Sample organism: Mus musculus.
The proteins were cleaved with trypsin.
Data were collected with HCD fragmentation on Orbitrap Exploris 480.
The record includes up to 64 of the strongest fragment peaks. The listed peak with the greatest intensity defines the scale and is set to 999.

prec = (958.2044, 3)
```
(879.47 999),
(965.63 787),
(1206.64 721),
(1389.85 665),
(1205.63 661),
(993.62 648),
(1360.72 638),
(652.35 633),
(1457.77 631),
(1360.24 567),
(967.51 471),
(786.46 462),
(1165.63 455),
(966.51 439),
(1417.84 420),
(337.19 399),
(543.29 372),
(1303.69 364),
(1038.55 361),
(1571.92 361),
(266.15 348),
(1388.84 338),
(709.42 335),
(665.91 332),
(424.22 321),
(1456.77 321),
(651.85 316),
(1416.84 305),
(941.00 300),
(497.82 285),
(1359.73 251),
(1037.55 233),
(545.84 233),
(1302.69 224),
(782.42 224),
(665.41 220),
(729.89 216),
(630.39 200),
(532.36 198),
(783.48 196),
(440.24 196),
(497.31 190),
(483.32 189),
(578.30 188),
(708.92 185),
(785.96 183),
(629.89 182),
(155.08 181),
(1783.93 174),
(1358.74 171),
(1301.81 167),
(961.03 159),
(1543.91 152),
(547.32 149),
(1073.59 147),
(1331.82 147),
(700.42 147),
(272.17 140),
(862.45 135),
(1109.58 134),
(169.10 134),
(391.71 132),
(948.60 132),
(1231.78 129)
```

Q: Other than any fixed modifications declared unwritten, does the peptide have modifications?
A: Reportable modification: yes; a TMTpro tag on the N-terminus.

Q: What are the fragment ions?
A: 879.47 [y9], 965.63 [a7], 1206.64 [y27 2+], 1205.63 [y13], 993.62 [b7], 967.51 [y10 M+1], 966.51 [y10], 1417.84 [b12 M+1], 337.19 [internal PPAA], 543.29 [y5], 266.15 [internal APP], 1388.84 [a12], 665.91 [b11 2+ M+1], 424.22 [internal PPAAS], 1456.77 [y16], 651.85 [y14 2+], 1416.84 [b12], 1037.55 [y11], 545.84 [b8 2+], 1302.69 [y14], 782.42 [y8], 665.41 [b11 2+], 630.39 [b10 2+ M+1], 532.36 [b2], 783.48 [b5], 440.24 [y9 2+], 497.31 [b7 2+], 708.92 [b12 2+], 785.96 [b14 2+], 629.89 [b10 2+], 155.08 [internal PG], 272.17 [y2], 862.45 [y9-NH3], 169.10 [internal AP], 391.71 [y8 2+]

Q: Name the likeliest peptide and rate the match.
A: (tmtpro)-RAPPGPLPPAASPGPPAASPPAAPSSPR 0.99

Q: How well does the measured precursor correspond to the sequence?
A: By calculation the m/z is 958.1966, which means an error of +8.1 ppm.

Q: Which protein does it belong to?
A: Potassium/sodium hyperpolarization-activated cyclic nucleotide-gated channel 2 (Hcn2, O88703), residues 732 to 759.